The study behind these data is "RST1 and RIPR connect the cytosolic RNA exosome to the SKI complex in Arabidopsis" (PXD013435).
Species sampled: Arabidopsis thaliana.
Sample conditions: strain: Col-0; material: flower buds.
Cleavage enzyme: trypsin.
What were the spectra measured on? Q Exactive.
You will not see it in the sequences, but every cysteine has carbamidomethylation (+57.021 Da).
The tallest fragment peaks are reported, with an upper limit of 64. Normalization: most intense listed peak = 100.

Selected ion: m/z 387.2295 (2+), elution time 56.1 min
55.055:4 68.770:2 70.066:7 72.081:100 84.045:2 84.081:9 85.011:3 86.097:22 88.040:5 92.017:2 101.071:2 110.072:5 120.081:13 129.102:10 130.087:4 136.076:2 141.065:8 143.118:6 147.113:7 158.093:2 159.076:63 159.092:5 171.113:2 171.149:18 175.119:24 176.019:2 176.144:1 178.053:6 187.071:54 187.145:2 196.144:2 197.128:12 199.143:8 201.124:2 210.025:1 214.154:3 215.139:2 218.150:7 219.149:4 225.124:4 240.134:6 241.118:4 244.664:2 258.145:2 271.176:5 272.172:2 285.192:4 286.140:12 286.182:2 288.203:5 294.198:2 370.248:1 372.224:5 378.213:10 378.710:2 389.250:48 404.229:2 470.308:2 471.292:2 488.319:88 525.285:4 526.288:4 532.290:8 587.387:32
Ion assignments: 175.119 y1 | 288.203 y2 | 389.250 y3 | 488.319 y4 | 244.664 y4++ | 587.387 y5 | 294.198 y5++ | 187.071 b2 | 286.140 b3 | 158.093 y1-NH3 | 271.176 y2-NH3 | 372.224 y3-NH3 | 470.308 y4-H2O | 471.292 y4-NH3 | 285.192 y5-H2O++ | 88.040 a1 | 159.076 a2 | 258.145 a3 | 143.118 internal AV-CO | 171.113 internal AV | 171.149 internal VV-CO | 187.145 internal TL-CO | 197.128 internal TL-H2O | 199.143 internal VV | 201.124 internal VT | 215.139 internal TL | 72.081 immonium V | 86.097 immonium L/I
Top candidate: DAVVTLR
Estimated confidence: fairly high, 95%
PTMs: none
Formula: C33H60N10O11
Share of listed intensity explained: 77%
Backbone bonds with an ion: 5 of 6
Order not shown by the fragments: D1-A2